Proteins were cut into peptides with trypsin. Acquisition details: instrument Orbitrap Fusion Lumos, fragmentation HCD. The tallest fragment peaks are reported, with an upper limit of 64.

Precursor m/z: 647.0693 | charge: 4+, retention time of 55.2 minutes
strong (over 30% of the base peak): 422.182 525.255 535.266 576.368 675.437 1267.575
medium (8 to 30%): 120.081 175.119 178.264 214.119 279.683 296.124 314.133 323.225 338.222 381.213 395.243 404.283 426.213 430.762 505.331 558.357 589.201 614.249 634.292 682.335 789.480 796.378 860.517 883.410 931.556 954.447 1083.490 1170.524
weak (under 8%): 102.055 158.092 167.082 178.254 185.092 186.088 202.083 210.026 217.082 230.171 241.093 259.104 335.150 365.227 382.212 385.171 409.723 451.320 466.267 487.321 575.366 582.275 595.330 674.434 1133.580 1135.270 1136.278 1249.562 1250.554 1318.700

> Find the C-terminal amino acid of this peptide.
R = arginine.

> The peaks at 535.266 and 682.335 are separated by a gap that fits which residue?
The residue matching the gap of 147.069 is phenylalanine (F), residue mass 147.068.

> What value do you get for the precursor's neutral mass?
M = (m/z − 1.00728) × 4 = 2584.248 Da.

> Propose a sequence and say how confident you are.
{"[+304.2071]-VTAVNAAGNSEPSEASNFISC[+57.0215]R": "confident"}

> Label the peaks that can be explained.
102.055 = E immonium | 120.081 = F immonium | 158.092 = y1-NH3 | 167.082 = int(PS-H2O) | 175.119 = y1 | 185.092 = int(PS) | 186.088 = int(NA) | 202.083 = int(NS) | 214.119 = int(VN) | 217.082 = int(SE) | 241.093 = int(GNS-H2O) | 259.104 = int(GNS) | 296.124 = int(SEP-H2O) | 314.133 = int(SEP) | 335.150 = y2 | 385.171 = int(PSEA) | 404.283 = b1 | 422.182 = y3 | 487.321 = b2-H2O | 505.331 = b2 | 535.266 = y4 | 558.357 = b3-H2O | 576.368 = b3 | 634.292 = y11++ | 675.437 = b4 | 682.335 = y5 | 789.480 = b5 | 796.378 = y6 | 860.517 = b6 | 883.410 = y7 | 931.556 = b7 | 954.447 = y8 | 1083.490 = y9 | 1170.524 = y10 | 1249.562 = y11-H2O | 1250.554 = y11-NH3 | 1267.575 = y11 | 1318.700 = b11

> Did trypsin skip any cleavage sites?
No.

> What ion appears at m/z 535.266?
That's y4 at m/z 535.266, in other words the last 4 residues (ISCR), charge 1+.

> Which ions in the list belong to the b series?
b1, b2, b3, b4, b5, b6, b7 and b11.

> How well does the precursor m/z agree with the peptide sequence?
We calculate m/z 647.0701, so the error is -1.2 ppm.